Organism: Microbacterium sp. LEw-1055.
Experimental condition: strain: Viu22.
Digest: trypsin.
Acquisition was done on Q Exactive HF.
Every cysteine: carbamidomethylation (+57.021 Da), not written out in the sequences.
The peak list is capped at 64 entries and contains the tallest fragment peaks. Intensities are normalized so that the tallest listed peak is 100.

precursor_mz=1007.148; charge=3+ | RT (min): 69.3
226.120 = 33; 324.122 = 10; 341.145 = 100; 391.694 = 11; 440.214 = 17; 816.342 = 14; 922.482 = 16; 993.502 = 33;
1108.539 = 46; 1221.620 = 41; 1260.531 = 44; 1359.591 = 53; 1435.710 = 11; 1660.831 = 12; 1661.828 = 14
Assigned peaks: int PQD at 341.145, b12+ at 1359.591, y10+ at 1108.539, b11+ at 1260.531, y11+ at 1221.620, int PQ at 226.120, y9+ at 993.502, int VPQD at 440.214, y8+ at 922.482, b7+ at 816.342, y15+ isotope at 1661.828, y15+ at 1660.831, y13+ at 1435.710
Best hit: YNGMNHVESVEVPQDVLDAGYAEQARK
Confidence: 90%
Modified residues: none
Chemical formula: C129H199N37O45S
Matched intensity: 95%
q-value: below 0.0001
Order not fixed by the main ion series: Y1-V7, E8-E11, P13-Q14, D15-V16, G20-K27